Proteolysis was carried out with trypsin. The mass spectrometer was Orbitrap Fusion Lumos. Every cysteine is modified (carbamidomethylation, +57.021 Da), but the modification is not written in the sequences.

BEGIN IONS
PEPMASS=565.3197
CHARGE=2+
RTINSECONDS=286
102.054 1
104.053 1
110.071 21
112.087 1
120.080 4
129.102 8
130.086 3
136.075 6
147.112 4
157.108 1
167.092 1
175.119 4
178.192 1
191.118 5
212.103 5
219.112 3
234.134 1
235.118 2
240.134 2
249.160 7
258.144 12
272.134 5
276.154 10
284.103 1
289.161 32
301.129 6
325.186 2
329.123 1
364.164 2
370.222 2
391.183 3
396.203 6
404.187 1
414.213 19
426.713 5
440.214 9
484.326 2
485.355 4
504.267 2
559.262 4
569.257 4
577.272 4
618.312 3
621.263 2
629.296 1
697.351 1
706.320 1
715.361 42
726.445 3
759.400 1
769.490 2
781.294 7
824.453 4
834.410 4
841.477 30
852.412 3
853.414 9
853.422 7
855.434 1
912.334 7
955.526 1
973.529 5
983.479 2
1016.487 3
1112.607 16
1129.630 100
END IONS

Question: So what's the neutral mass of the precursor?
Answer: 1128.625 Da, where the mass equals 2 times (m/z − 1.00728).

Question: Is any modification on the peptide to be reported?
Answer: No modifications to list.

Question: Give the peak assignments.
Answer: 175.119 is y1 +R; 289.161 is y2 +N; 404.187 is y3 +D; 759.400 is y6 +IIE; 973.529 is y8 +TI; 484.326 is b4; 726.445 is b6 +IE; 841.477 is b7 +D; 955.526 is b8 +N; 157.108 is y1-H2O; 272.134 is y2-NH3; 629.296 is y5-NH3; 824.453 is b7-NH3; 1129.630 is precursor; 102.054 is Imm-E; 112.087 is Imm-R-NH3

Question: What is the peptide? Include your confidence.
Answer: RTIIIEDNR [almost certain, 99%]

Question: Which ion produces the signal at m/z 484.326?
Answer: That's b4 at m/z 484.326, in other words the first 4 residues (RTII), charge 1+.

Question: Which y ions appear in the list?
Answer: y1, y2, y3, y6 and y8.